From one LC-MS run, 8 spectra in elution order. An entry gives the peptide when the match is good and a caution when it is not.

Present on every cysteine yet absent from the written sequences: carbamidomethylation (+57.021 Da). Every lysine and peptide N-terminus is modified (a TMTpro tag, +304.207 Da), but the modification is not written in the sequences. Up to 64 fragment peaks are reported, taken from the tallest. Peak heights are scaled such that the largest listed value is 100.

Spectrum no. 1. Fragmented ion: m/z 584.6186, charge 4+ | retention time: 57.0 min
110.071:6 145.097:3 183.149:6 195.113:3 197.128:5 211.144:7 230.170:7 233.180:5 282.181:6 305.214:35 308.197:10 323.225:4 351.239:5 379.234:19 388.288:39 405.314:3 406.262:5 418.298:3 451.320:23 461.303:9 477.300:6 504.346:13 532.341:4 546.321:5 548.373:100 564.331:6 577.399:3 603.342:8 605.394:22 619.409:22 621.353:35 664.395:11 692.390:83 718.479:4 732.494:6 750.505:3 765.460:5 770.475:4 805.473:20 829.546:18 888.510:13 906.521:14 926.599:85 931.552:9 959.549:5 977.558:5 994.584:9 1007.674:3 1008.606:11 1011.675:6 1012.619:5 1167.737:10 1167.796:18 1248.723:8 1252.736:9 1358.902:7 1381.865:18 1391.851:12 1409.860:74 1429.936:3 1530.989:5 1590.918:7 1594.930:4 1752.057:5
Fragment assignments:
451.32  y1
548.37  y2
619.41  y3
732.49  y4
829.55  y5
926.60  y6
1358.90  y7
1429.94  y8
1530.99  y9
406.26  b1
477.30  b2
564.33  b3
621.35  b4
692.39  b5
805.47  b6
906.52  b7
977.56  b8
1409.86  b9
546.32  b3-H2O
603.34  b4-H2O
888.51  b7-H2O
959.55  b8-H2O
1391.85  b9-H2O
664.40  a5
1381.87  a9
183.15  int(PL-CO)
195.11  int(PP)
211.14  int(PL)
282.18  int(PLA)
308.20  int(PPL)
379.23  int(PPLA)
504.35  int(AK)
605.39  int(TAK)
718.48  int(LTAK)
305.21  intact tag
Sequence: TASGALTAKPPLAPK, probability 0.99
Formula: C88[13C]21H186N20[15N]6O28

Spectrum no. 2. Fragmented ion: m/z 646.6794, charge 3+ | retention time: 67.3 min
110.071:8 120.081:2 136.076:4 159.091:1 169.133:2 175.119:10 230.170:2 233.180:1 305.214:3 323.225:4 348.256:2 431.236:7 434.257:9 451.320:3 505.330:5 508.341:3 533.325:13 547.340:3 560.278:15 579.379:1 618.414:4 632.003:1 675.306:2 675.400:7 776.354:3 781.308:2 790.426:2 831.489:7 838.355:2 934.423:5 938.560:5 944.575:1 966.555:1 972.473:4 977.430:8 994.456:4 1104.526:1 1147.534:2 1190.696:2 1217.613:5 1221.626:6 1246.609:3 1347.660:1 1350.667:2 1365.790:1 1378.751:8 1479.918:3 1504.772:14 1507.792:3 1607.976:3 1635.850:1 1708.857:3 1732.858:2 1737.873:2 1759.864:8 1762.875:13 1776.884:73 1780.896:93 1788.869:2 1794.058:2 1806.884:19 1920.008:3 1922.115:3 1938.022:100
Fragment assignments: no assignments
Sequence: unassigned

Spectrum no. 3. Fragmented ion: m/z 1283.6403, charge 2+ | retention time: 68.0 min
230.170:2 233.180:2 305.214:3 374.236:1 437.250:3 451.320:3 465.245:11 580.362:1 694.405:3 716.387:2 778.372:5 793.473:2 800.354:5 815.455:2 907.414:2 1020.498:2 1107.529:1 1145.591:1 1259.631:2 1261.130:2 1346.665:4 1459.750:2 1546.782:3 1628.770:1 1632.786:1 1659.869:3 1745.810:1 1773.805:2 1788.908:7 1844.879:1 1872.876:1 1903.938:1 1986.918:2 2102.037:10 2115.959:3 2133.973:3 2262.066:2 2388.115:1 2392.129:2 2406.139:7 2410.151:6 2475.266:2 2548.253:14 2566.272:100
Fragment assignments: no assignments
Sequence: no reliable match

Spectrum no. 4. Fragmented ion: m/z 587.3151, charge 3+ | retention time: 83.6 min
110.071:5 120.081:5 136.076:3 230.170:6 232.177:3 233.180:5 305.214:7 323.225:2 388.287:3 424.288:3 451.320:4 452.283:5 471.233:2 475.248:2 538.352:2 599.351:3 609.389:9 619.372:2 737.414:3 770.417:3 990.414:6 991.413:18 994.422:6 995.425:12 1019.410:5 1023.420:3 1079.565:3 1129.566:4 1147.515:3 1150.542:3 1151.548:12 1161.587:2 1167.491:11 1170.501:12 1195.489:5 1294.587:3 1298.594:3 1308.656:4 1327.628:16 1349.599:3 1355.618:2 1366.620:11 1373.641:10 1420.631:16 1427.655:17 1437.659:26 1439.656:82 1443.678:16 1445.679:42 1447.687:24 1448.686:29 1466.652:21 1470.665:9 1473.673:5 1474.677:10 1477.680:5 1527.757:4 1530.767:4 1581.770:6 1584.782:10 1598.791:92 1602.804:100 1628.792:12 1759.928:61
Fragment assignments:
451.32  y1
538.35  y2
609.39  y3
1161.59  y8
1308.66  y9
452.28  b1
599.35  b2
770.42  b4
1151.55  b7
424.29  a1
1759.93  parent
120.08  imm F
305.21  intact tag
Sequence: FFGNLMDASK + a sodium ion in place of a proton (+21.982 Da) (site open), probability 0.40

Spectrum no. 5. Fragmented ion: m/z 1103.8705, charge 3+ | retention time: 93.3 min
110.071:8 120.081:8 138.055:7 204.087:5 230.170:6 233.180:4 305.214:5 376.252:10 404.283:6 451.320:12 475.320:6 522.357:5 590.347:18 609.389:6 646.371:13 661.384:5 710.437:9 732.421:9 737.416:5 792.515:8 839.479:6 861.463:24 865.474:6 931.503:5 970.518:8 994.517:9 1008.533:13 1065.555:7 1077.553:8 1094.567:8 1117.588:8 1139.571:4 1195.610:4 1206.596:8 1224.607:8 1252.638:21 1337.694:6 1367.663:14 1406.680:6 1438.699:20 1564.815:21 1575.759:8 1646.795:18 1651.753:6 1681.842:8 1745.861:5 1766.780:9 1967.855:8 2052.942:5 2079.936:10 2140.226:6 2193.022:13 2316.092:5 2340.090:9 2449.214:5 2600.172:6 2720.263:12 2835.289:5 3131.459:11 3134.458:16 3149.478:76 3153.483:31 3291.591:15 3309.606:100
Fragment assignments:
451.32  y1
522.36  y2
609.39  y3
710.44  y4
839.48  y5
970.52  y6
1117.59  y7
2193.02  b17
2340.09  b18
2600.17  b20
3309.61  parent
120.08  imm F
305.21  intact tag
Sequence: EVSSNEGRALAEEW[Oxidation]GCPFMETSAK, probability 0.25; EVSSNEGRALAEEWGCP[Oxidation]FMETSAK, probability 0.10
The doubt is over which residue is modified.

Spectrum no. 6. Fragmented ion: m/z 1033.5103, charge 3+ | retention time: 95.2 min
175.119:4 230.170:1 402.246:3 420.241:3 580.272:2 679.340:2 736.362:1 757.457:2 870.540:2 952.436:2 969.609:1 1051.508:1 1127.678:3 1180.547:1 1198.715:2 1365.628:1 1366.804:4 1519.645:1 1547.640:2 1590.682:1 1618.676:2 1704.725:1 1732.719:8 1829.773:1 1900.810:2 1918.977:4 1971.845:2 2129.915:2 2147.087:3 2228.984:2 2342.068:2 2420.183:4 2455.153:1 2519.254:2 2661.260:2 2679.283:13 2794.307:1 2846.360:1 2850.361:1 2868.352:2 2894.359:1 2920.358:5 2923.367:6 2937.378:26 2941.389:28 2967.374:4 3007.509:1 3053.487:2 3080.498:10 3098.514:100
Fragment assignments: no assignments
Sequence: unknown

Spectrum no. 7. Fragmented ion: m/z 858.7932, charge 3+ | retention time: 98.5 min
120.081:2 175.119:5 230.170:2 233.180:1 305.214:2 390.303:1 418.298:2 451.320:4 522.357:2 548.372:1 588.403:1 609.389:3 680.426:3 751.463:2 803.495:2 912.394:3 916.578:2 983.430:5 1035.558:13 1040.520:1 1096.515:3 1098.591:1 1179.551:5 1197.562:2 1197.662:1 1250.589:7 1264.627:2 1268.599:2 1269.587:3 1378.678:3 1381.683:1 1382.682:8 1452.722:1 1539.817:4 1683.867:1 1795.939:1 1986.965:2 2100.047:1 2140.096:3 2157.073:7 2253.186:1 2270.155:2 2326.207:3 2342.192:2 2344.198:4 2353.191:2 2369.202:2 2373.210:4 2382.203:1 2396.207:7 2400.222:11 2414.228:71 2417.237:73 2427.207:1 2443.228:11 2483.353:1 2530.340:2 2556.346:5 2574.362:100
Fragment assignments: no assignments
Sequence: unknown

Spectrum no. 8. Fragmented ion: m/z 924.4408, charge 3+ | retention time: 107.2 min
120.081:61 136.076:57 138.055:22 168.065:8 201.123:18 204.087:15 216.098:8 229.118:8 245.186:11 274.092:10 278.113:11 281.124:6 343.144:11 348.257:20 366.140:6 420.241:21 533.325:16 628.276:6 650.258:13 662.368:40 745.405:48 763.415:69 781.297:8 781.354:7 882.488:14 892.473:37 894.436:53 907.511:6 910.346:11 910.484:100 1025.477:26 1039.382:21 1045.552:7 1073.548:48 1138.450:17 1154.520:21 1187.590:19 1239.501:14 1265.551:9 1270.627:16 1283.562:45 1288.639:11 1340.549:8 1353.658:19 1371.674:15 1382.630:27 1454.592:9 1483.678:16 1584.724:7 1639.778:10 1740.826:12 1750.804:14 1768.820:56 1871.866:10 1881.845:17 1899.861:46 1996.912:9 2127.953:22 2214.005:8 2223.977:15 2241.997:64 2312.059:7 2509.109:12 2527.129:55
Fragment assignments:
245.19  y2
1283.56  y11
1382.63  y12
1483.68  y13
1584.72  y14
420.24  b1
533.33  b2
662.37  b3
763.42  b4
910.48  b5
1073.55  b6
1187.59  b7
1288.64  b8
1639.78  b11
1768.82  b12
1899.86  b13
1996.91  b14
2127.95  b15
2242.00  b16
2527.13  b19
1265.55  y11-H2O
745.41  b4-H2O
892.47  b5-H2O
1270.63  b8-H2O
1371.67  b9-H2O
1750.80  b12-H2O
1881.85  b13-H2O
2223.98  b16-H2O
2509.11  b19-H2O
882.49  a5
1045.55  a6
1740.83  a12
1871.87  a13
2214.01  a16
201.12  int(TV)
216.10  int(NT)
229.12  int(DL)
278.11  int(YN)
343.14  int(PMN)
628.28  int(PMNVAD)
120.08  imm F
136.08  imm Y
Sequence: DIETFYNTTVEEMPMNVADLI with a sodium ion in place of a proton (+21.982 Da); the site is not settled, probability 0.90

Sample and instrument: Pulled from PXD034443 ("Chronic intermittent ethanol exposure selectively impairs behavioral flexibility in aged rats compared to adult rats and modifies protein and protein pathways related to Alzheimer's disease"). Taxon: Rattus norvegicus. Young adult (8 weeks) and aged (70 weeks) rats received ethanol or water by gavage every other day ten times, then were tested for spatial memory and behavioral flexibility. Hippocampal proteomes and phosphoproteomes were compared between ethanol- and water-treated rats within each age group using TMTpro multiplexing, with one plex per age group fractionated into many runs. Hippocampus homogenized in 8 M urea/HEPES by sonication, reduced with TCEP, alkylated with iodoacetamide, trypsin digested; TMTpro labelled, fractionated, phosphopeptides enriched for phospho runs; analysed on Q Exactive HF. Experimental condition: material: hippocampus; time: aged (70 weeks old at start); tmt mix: ethanol gavage and water gavage rats; fraction: 19. Digestion enzyme: trypsin. Tandem mass spectra were obtained on Q Exactive HF.